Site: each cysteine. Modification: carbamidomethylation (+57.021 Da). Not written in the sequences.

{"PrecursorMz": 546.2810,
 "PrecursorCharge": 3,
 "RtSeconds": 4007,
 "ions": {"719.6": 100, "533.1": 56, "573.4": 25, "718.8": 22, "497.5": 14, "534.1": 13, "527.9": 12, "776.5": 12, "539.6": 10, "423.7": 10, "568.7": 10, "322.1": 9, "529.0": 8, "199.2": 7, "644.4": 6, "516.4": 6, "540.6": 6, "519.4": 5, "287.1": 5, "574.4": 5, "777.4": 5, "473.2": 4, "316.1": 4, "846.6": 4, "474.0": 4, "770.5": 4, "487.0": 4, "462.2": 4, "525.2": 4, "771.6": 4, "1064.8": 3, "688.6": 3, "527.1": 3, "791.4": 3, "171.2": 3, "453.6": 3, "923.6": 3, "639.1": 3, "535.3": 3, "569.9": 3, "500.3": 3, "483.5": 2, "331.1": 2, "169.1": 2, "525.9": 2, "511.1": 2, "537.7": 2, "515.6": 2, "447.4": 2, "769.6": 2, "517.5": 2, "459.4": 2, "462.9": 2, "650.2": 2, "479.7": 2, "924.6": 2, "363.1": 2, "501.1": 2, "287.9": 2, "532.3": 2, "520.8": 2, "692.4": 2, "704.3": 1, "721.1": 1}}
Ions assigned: nothing assigned
Match: none found
Observed mass: 1635.821 Da

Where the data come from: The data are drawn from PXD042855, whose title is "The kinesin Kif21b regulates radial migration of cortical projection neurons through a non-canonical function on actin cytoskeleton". The sample was prepared from Mus musculus. Sample details: material: brain cortex; time: embryonic day 18. Cleavage enzyme: trypsin. Peptides were fragmented with CID and the spectra were recorded on Orbitrap Exploris 480. Expect fragment mass errors of up to 0.5 m/z.